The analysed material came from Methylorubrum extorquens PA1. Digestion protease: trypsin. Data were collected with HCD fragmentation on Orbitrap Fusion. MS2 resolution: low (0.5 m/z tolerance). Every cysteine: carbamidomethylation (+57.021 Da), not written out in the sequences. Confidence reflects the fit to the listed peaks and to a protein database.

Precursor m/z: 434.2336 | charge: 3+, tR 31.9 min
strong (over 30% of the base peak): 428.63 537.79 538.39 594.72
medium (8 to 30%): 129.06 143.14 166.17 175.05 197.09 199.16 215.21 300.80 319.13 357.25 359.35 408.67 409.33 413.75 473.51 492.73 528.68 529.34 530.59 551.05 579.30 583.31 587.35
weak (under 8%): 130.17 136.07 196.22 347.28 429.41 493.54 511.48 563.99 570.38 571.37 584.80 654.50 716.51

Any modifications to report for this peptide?
Nope.

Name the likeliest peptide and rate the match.
LLEEGREDLAR
Conf.: 99%
Next best: n/a

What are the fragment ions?
175.05,y1+
359.35,y3+
408.67,y7++
473.51,y8++
537.79,y9++
594.72,y10++
563.99,b10++
199.16,a2+
528.68,b9++ or y9-H2O++
428.63,prec-H2O+++